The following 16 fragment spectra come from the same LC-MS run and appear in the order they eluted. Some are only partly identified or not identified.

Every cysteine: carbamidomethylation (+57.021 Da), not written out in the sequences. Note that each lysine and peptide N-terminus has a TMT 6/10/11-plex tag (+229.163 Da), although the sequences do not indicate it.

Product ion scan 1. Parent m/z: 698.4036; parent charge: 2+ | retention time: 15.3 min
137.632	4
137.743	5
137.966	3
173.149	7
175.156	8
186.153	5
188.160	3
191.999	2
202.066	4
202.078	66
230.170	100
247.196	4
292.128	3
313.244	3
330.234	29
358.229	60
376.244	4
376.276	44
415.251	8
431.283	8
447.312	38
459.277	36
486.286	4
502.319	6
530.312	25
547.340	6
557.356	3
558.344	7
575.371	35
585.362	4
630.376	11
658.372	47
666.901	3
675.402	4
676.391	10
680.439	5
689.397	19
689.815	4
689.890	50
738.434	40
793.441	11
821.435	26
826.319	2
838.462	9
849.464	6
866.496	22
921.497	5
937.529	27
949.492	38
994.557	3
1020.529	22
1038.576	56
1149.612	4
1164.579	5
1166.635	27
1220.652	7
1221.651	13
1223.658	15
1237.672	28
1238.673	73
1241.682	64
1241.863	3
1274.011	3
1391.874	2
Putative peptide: QTAQYQAK (confidence 0.99)
Observed mass: 1394.793 Da
Identified fragments: 230.170 tag ion | 358.229 b1 | 1038.576 y7 | 689.890 precursor-17^2 | 658.372 b4 | 376.276 y1 | 738.434 y4 | 949.492 b6 | 447.312 y2 | 459.277 b2 | 575.371 y3 | 330.234 a1 | 937.529 y6 | 821.435 b5 | 530.312 b3 | 1020.529 b7 | 866.496 y5 | 689.397 precursor-18^2 | 630.376 a4 | 793.441 a5 | 431.283 a2 | 558.344 y3-17 | 849.464 y5-17 | 502.319 a3 | 921.497 a6 | 292.128 internal-QY

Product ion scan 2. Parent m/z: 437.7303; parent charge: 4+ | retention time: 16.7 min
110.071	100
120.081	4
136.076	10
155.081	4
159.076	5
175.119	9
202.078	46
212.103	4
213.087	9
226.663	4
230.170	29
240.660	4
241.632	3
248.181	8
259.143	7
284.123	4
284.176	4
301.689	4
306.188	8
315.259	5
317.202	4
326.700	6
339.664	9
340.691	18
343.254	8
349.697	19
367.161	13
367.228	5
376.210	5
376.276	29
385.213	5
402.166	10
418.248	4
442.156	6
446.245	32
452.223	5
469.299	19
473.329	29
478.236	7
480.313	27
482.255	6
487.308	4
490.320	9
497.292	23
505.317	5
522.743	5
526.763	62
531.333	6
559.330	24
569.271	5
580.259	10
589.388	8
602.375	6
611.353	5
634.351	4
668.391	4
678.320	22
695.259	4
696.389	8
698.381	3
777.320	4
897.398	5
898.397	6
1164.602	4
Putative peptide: SEIHPNDDVNK and a sodium ion in place of a proton (+21.982 Da), position not fixed by the fragments (confidence 0.90)
Observed mass: 1746.892 Da
Identified fragments: 110.071 H immonium | 526.763 y7^2 | 446.245 b2 | 376.276 y1 | 230.170 tag ion | 559.330 b3 | 580.259 b8^2 | 490.320 y2 | 589.388 y3 | 696.389 b4 | 478.236 y6^2 | 531.333 a3 | 668.391 a4 | 418.248 a2 | 317.202 b1

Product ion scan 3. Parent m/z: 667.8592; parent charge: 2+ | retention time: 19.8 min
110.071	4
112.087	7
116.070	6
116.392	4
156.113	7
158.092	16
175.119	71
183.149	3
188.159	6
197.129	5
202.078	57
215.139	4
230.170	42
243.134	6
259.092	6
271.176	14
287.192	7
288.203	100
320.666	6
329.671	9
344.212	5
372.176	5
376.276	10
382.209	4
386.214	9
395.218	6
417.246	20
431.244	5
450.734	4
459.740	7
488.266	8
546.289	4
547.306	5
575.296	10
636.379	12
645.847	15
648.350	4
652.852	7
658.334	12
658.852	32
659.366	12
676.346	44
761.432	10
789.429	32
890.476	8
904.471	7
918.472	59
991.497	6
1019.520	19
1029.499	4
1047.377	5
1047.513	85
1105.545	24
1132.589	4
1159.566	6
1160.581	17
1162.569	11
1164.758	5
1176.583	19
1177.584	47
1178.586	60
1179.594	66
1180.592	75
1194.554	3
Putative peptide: GGSGSTLEEIR (confidence 0.99)
Observed mass: 1333.704 Da
Identified fragments: 288.203 y2 | 1047.513 b9 | 175.119 y1 | 918.472 b8 | 676.346 b6 | 230.170 tag ion | 658.852 precursor-18^2 | 789.429 b7 | 417.246 y3 | 1019.520 a9 | 158.092 y1-17 | 271.176 y2-17 | 659.366 y5 | 658.334 b6-18 | 575.296 b5 | 761.432 a7 | 890.476 a8 | 488.266 b4 | 112.087 R-17 immonium | 904.471 y8 | 287.192 b1 | 991.497 y9 | 243.134 internal-LE | 259.092 internal-EE | 431.244 b3 | 344.212 b2 | 547.306 a5 | 197.129 internal-TL-18 | 372.176 internal-LEE | 215.139 internal-TL | 648.350 a6 | 546.289 y4 | 1029.499 b9-18

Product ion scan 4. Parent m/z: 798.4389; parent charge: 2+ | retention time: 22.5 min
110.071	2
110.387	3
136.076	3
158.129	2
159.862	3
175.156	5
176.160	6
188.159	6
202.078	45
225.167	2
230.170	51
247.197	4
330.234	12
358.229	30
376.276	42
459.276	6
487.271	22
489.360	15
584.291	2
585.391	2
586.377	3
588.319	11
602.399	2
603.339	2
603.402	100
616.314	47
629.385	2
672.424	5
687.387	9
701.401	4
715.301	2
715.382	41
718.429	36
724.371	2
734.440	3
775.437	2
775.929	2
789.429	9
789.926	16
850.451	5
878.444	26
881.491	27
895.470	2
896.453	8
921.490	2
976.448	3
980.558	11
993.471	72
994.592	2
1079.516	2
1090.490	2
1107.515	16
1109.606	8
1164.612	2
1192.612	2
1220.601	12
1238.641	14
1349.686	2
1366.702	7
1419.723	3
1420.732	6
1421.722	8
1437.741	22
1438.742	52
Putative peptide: QEEVYN[+0.9840]NIK (confidence 0.99)
Observed mass: 1594.863 Da
Identified fragments: 603.402 y3 | 993.471 b6 | 230.170 tag ion | 616.314 b3 | 376.276 y1 | 715.382 b4 | 718.429 y4 | 358.229 b1 | 881.491 y5 | 878.444 b5 | 487.271 b2 | 1107.515 b7 | 789.926 precursor-17^2 | 489.360 y2 | 1238.641 y8 | 330.234 a1 | 1220.601 b8 | 588.319 a3 | 980.558 y6 | 789.429 precursor-18^2 | 687.387 a4 | 1109.606 y7 | 459.276 a2 | 850.451 a5 | 701.401 y4-17 | 586.377 y3-17 | 976.448 b6-17 | 136.076 Y immonium | 585.391 y3-18 | 1090.490 b7-17 | 1079.516 a7

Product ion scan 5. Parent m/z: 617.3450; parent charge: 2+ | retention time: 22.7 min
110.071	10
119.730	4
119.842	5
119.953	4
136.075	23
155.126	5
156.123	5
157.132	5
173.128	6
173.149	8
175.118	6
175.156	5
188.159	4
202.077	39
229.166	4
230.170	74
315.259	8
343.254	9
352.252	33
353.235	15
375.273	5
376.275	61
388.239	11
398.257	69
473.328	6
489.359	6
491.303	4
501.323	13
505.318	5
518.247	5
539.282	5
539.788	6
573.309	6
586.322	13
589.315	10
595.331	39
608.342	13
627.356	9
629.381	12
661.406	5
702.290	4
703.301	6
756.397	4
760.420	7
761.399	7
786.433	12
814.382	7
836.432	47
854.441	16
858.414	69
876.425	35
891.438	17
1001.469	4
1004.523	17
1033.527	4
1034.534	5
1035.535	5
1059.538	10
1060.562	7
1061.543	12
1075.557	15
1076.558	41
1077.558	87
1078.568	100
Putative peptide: no confident match
Observed mass: 1232.675 Da

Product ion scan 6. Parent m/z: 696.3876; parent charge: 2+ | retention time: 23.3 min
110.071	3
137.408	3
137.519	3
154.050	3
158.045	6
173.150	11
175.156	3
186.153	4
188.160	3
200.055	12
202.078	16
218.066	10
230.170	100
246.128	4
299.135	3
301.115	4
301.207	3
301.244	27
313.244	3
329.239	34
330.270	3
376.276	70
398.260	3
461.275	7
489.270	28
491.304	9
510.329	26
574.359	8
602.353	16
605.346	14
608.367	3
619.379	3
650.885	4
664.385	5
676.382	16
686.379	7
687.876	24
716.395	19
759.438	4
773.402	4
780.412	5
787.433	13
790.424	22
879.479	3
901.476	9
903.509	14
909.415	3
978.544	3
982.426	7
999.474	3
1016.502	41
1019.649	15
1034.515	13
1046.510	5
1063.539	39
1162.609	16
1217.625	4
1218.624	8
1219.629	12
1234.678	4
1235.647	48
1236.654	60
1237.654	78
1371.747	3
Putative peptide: VCLNANDK (confidence 0.99)
Observed mass: 1390.761 Da
Identified fragments: 230.170 tag ion | 376.276 y1 | 1016.502 b7 | 1063.539 y7 | 329.239 b1 | 489.270 b2 | 301.244 a1 | 687.876 precursor-17^2 | 790.424 y5 | 716.395 b4 | 676.382 y4 | 602.353 b3 | 605.346 y3 | 903.509 y6 | 787.433 b5 | 901.476 b6 | 491.304 y2 | 574.359 a3 | 461.275 a2 | 1046.510 y7-17 | 301.115 internal-AND | 759.438 a5 | 773.402 y5-17 | 999.474 b7-17

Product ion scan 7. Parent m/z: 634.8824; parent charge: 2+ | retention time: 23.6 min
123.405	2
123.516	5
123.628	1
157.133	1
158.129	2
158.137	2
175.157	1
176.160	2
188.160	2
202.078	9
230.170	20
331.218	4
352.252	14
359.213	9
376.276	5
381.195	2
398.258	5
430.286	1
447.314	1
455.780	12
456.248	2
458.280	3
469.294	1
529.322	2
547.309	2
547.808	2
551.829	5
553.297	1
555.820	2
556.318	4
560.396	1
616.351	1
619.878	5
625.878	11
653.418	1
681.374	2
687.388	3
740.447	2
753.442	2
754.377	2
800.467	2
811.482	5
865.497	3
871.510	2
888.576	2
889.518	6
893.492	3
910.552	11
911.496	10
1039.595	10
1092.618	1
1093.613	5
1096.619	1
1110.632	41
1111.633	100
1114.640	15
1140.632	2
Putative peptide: no confident match
Observed mass: 1267.750 Da

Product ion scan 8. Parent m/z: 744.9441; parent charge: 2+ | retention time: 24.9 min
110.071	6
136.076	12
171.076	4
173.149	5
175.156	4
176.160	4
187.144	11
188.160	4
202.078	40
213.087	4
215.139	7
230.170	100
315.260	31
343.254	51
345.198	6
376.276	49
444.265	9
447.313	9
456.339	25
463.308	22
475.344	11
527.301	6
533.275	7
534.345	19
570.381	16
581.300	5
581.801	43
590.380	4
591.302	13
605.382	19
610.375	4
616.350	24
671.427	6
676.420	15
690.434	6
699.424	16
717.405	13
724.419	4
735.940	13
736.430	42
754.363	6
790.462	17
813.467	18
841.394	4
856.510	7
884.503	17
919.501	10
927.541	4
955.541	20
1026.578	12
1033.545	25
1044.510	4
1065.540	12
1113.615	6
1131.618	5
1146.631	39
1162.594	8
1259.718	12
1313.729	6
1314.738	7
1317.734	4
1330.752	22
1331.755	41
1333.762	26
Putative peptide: ILNENAAASK (confidence 0.99)
Observed mass: 1487.874 Da
Identified fragments: 230.170 tag ion | 343.254 b1 | 376.276 y1 | 736.430 precursor-17^2 | 1146.631 y9 | 315.260 a1 | 1033.545 y8 | 456.339 b2 | 463.308 y2 | 955.541 b7 | 605.382 y4 | 534.345 y3 | 813.467 b5 | 884.503 b6 | 790.462 y6 | 699.424 b4 | 570.381 b3 | 676.420 y5 | 735.940 precursor-18^2 | 1026.578 b8 | 919.501 y7 | 856.510 a6 | 671.427 a4 | 1113.615 b9 | 927.541 a7

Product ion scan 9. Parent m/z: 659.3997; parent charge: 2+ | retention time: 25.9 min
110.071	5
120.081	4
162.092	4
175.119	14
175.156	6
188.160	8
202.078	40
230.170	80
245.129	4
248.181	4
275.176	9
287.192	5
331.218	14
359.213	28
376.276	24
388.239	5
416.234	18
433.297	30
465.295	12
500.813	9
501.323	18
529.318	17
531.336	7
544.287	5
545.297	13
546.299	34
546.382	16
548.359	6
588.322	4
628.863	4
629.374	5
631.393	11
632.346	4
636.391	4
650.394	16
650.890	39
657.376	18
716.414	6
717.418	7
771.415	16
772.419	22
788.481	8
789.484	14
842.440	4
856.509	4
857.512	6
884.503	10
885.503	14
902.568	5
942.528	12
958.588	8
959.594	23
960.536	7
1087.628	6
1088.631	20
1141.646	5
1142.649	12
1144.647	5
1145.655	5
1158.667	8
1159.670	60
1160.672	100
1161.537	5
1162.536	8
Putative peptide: EGLQNLGK selected as M+1 (confidence 0.99)
Observed mass: 1316.785 Da (M+1 peak)
Identified fragments: 230.170 tag ion | 433.297 y2 | 359.213 b1 | 376.276 y1 | 959.594 y7 isotope | 772.419 b5 isotope | 416.234 b2 | 501.323 a3 | 657.376 b4 | 529.318 b3 | 771.415 b5 | 546.382 y3 | 885.503 b6 isotope | 789.484 y5 isotope | 331.218 a1 | 884.503 b6 | 788.481 y5 | 958.588 y7 | 857.512 a6 isotope | 388.239 a2 | 856.509 a6

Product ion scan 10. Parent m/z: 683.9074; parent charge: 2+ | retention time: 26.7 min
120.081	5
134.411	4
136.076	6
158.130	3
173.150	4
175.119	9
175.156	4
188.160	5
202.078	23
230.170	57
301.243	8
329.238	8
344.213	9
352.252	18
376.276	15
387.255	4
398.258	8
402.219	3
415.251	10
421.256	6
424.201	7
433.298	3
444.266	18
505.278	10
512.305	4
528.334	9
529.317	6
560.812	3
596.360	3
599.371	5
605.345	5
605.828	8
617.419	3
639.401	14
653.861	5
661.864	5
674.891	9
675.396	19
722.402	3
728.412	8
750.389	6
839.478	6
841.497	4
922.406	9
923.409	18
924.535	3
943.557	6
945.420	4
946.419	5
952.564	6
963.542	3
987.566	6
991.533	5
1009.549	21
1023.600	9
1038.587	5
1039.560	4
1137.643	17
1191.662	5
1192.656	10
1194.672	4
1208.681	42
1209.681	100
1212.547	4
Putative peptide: NAIAEIQK and a sodium ion in place of a proton (+21.982 Da), position not fixed by the fragments (confidence 0.90)
Observed mass: 1365.800 Da
Identified fragments: 230.170 tag ion | 675.396 precursor-17^2 | 376.276 y1 | 415.251 b2 | 1023.600 y7 | 528.334 b3 | 344.213 b1 | 839.478 y5 | 952.564 y6 | 750.389 b5 | 991.533 b7 | 599.371 b4 | 387.255 a2 | 512.305 y7^2 | 963.542 a7 | 617.419 y3 | 722.402 a5

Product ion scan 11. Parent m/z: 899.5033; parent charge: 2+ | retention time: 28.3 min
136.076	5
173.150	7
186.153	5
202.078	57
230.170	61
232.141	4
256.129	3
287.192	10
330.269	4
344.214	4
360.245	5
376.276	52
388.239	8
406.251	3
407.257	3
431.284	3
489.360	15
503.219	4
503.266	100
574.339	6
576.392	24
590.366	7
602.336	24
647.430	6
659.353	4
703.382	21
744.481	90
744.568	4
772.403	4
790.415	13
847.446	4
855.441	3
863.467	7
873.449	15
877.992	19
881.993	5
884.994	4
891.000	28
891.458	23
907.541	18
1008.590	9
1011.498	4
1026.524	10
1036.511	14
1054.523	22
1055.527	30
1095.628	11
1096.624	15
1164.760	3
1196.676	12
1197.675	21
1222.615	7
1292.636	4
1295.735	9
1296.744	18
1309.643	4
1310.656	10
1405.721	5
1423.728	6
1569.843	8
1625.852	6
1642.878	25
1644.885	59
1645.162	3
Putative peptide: GTDVTSTYPASLK (confidence 0.99)
Observed mass: 1796.992 Da
Identified fragments: 503.266 b3 | 744.481 y5 | 230.170 tag ion | 376.276 y1 | 602.336 b4 | 576.392 y3 | 891.458 b7 | 1054.523 b8 | 703.382 b5 | 907.541 y6 | 873.449 b7-18 | 489.360 y2 | 1036.511 b8-18 | 790.415 b6 | 1196.676 y9 | 1095.628 y8 | 1026.524 a8 | 287.192 b1 | 1295.735 y10 | 1008.590 y7 | 388.239 b2 | 863.467 a7 | 1222.615 b10 | 574.339 a4 | 647.430 y4 | 360.245 a2 | 136.076 Y immonium | 772.403 b6-18 | 1309.643 b11 | 256.129 internal-PAS

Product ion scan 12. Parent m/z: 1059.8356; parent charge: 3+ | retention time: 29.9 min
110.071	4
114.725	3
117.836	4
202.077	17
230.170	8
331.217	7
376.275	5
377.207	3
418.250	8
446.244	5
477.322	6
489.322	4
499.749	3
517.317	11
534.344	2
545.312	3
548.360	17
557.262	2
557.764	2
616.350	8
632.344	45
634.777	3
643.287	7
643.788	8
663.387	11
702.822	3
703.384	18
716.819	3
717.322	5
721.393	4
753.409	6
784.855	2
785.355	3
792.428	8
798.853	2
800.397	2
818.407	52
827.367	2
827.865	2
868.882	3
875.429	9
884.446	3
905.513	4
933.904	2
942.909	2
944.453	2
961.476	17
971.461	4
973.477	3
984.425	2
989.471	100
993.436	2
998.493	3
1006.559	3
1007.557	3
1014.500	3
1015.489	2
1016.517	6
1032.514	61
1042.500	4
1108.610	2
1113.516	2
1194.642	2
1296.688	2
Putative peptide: TDVAHMNN[+0.9840]GDFYGTETSTTLEN[+0.9840]ATK (confidence 0.99)
Observed mass: 3176.485 Da
Identified fragments: 548.360 y3 | 517.317 a3 | 663.387 y4 | 418.250 a2 | 230.170 tag ion | 792.428 y5 | 616.350 b4 | 643.788 b10^2 isotope | 331.217 b1 | 643.287 b10^2 | 477.322 y2 | 753.409 b5 | 446.244 b2 | 376.275 y1 | 905.513 y6 | 110.071 H immonium | 377.207 b5^2 | 1007.557 y7 isotope | 998.493 b7 | 634.777 b10-17^2 | 716.819 b11^2 | 884.446 b6 | 1006.559 y7 | 868.882 b14-17^2 | 499.749 b7^2 | 545.312 b3 | 1194.642 y9 | 1113.516 b8 | 557.764 b8^2 isotope | 557.262 b8^2

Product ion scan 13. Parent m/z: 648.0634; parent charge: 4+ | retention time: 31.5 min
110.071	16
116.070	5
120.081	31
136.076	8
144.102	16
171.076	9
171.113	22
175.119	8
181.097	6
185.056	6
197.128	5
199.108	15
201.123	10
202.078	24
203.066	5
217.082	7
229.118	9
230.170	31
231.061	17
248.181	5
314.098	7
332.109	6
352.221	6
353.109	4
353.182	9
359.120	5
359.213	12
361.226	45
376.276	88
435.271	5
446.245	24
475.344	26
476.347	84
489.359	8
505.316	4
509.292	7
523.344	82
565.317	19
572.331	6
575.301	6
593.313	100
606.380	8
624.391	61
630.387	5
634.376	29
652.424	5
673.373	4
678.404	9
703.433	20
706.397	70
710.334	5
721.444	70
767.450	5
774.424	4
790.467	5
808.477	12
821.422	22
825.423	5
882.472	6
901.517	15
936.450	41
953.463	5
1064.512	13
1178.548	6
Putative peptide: ESFIN[+0.9840]DQNNGTDDTSPTFK (confidence 0.99)
Observed mass: 2588.224 Da
Identified fragments: 593.313 b3 | 376.276 y1 | 523.344 y2 | 706.397 b4 | 721.444 y4 | 624.391 y3 | 361.226 y4^2 | 936.450 b6 | 120.081 F immonium | 230.170 tag ion | 446.245 b2 | 171.113 internal-PT-28 | 821.422 b5 | 703.433 y4-18 | 565.317 a3 | 231.061 internal-N[+0.9840]D | 199.108 internal-PT | 1064.512 b7 | 359.213 b1 | 808.477 y5 | 201.123 internal-IN[+0.9840]-28 | 678.404 a4 | 229.118 internal-IN[+0.9840] | 606.380 y3-18 | 314.098 internal-TDD-18 | 217.082 internal-TD | 575.301 b3-18 | 1178.548 b8 | 352.221 y4-18^2 | 181.097 internal-PT-18 | 332.109 internal-TDD | 203.066 internal-N[+0.9840]D-28 | 359.120 internal-N[+0.9840]DQ | 790.467 y5-18

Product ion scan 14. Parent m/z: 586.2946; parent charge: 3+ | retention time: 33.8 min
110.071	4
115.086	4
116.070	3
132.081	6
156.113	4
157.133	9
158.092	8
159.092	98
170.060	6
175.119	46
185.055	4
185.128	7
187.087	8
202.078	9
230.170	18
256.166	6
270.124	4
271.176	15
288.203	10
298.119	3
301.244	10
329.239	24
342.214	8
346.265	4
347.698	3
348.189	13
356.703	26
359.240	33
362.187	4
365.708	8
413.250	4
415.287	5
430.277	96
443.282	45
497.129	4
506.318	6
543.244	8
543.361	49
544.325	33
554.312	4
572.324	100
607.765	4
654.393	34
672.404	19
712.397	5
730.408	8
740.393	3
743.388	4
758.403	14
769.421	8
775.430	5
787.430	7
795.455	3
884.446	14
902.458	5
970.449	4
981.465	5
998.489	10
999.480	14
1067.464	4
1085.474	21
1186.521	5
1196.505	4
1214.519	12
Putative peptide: VNEWN[-17.0265]DDELAAIR (confidence 0.90)
Observed mass: 1755.862 Da
Identified fragments: 572.324 b3 | 159.092 W immonium | 430.277 y4 | 543.361 y5 | 175.119 y1 | 443.282 b2 | 654.393 y6-18 | 359.240 y3 | 544.325 a3 | 329.239 b1 | 1085.474 b7 | 672.404 y6 | 230.170 tag ion | 271.176 y2-17 | 758.403 b4 | 999.480 y9 | 884.446 y8-18 | 1214.519 b8 | 301.244 a1 | 288.203 y2 | 157.133 internal-LA-28 | 158.092 y1-17 | 730.408 a4 | 342.214 y3-17 | 769.421 y7-18 | 185.128 internal-LA | 787.430 y7 | 256.166 internal-LAA | 1186.521 a8 | 415.287 a2 | 902.458 y8 | 981.465 y9-18 | 413.250 y4-17 | 554.312 b3-18 | 1196.505 b8-18 | 970.449 b6 | 1067.464 b7-18 | 740.393 b4-18

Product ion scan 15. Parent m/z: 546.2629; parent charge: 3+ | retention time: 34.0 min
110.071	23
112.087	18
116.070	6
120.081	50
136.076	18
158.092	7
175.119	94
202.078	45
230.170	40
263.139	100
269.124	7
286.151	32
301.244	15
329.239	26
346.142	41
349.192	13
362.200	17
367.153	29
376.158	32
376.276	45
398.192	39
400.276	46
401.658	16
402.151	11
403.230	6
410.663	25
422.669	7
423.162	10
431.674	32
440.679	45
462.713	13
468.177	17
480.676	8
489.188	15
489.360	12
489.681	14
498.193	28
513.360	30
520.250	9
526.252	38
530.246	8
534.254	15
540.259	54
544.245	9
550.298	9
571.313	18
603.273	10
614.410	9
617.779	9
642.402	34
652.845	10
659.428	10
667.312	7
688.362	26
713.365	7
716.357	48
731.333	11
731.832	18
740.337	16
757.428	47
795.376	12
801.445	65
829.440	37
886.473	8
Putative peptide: none found
Observed mass: 1635.767 Da

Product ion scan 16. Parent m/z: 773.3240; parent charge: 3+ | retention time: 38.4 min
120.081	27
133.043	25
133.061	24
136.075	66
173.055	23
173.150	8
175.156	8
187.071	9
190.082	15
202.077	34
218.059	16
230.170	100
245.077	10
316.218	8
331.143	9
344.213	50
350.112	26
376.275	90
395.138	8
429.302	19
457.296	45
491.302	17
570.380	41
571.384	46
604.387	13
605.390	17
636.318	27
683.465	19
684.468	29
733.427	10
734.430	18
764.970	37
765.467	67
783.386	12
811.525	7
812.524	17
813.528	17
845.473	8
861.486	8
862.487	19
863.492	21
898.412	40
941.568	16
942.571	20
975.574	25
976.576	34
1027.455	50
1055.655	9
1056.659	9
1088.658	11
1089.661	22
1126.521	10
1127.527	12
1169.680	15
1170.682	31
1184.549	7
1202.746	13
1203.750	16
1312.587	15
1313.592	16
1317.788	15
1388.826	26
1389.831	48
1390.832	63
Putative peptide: YNEFDEVGEYYCAVCGN (confidence 0.98)
Observed mass: 2316.950 Da
Identified fragments: 230.170 tag ion | 136.075 Y immonium | 1027.455 b6 | 898.412 b5 | 636.318 b3 | 120.081 F immonium | 350.112 y3 | 133.043 C(cam) immonium | 133.061 y1 | 173.055 y2-17 | 1313.592 b9 isotope | 1312.587 b9 | 190.082 y2 | 783.386 b4 | 1127.527 b7 isotope | 1126.521 b7 | 331.143 internal-CAV | 395.138 internal-YCA

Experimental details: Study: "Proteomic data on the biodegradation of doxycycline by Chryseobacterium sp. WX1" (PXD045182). The sample was obtained from Chryseobacterium sp. P567. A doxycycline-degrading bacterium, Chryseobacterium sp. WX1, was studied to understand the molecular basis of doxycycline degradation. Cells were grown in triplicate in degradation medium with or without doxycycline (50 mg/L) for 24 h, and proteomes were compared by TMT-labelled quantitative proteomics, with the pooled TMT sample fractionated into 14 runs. Sample conditions: strain: WX1; material: cells; time: 24 h; medium: doxycycline degradation medium. The digestion used trypsin. These are HCD spectra acquired on Orbitrap Exploris 480.